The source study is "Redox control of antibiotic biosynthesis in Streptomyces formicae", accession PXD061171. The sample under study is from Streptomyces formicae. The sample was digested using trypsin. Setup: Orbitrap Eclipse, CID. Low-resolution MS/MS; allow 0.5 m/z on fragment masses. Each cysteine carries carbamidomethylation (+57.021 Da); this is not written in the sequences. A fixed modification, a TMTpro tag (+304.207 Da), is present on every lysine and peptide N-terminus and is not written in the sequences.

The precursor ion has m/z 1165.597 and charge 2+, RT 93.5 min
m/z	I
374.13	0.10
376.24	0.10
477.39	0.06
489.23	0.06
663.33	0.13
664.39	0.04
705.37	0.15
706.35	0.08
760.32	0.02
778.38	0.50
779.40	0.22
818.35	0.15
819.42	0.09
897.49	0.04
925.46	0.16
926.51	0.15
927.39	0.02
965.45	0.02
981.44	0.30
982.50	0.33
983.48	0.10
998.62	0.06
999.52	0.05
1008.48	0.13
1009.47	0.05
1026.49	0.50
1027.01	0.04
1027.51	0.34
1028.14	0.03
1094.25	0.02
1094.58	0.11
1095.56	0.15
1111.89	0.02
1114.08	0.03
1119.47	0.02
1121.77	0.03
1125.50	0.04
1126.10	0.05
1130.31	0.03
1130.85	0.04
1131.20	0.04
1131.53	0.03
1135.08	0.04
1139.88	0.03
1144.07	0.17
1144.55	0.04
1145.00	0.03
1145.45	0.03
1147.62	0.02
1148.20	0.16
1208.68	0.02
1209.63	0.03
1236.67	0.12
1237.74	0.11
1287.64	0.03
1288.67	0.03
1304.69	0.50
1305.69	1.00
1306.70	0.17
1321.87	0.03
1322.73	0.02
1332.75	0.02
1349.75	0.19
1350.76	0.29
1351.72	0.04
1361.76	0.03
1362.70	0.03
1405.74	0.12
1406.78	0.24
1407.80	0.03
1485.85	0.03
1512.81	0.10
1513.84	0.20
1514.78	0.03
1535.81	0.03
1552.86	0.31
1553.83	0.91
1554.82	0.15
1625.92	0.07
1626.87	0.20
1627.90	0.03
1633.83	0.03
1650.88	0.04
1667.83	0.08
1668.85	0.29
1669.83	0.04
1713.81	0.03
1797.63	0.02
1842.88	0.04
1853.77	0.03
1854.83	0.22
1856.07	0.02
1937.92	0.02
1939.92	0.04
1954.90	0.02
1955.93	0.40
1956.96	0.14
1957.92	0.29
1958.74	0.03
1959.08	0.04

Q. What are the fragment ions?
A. 374.13 y3, 376.24 b1, 477.39 b2, 489.23 y4, 663.33 b4, 664.39 b4 13C, 705.37 y6, 706.35 y6 13C, 760.32 b5-H2O, 778.38 b5, 779.40 b5 13C, 818.35 y7, 819.42 y7 13C, 897.49 a6, 925.46 b6, 981.44 y8, 998.62 a7, 1008.48 b7-H2O, 1026.49 b7, 1094.58 y9, 1095.56 a8, 1208.68 a9, 1236.67 b9, 1237.74 b9 13C, 1287.64 y11-NH3, 1304.69 y11, 1349.75 b10, 1405.74 y12, 1512.81 b11, 1535.81 y13-NH3, 1552.86 y13, 1625.92 b12, 1650.88 y14-NH3, 1667.83 y14, 1937.92 y17-NH3, 1954.90 y17

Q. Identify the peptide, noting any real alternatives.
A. ATGEDFTPLLYLSEDQAR (confidence 0.99)

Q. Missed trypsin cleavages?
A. There are none.

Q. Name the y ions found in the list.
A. y3, y4, y6, y7, y8, y9, y11, y12, y13, y14 and y17.